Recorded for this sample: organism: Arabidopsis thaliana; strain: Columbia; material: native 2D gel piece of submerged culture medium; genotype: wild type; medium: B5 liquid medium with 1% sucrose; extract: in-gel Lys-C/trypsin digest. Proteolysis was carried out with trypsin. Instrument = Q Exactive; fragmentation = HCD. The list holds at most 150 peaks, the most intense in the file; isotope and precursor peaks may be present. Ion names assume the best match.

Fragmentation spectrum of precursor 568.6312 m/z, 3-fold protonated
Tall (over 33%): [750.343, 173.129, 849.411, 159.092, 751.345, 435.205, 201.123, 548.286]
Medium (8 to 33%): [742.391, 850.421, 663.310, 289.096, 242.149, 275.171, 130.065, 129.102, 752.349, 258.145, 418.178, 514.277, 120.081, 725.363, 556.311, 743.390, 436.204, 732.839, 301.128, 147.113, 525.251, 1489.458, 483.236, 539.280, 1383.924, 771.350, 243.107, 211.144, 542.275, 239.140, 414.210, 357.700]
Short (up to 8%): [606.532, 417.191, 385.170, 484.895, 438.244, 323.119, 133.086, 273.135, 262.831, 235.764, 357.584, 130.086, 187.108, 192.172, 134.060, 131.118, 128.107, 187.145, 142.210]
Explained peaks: y(1) +K (147.113); y(2) +Q (275.171); y(3) +C(cam) (435.205); y(4) +I (548.286); y(5) +D (663.310); y(6) +S (750.343); y(7) +V (849.411); b(2) +TV (201.123); b(5) +IQN (556.311); b(6) +W (742.391); y(1)-H2O (129.102); y(1)-NH3 (130.086); y(2)-NH3 (258.145); y(3)-H2O (417.191); y(3)-NH3 (418.178); b(5)-NH3 (539.280); b(6)-NH3 (725.363); a(2) (173.129); internal VS (187.108); internal IQ (242.149); internal QN (243.107); internal NW-CO (273.135); internal C(cam)Q (289.096); internal NW (301.128); internal NWL (414.210); internal IQNW (542.275); Imm-W (159.092); b(6) isotope (743.390); y(6) isotope (751.345); y(6) 2nd isotope (752.349); y(7) isotope (850.421)
Possible identities:
#1 TVIQNWLVSDIC(cam)QK | 0.99
Molecular formula: C75H122N20O23S
Mass error: +0.3 ppm
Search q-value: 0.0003
Measured neutral mass: 1702.872 Da
Residues the ladder does not order: T1-V2, I3-N5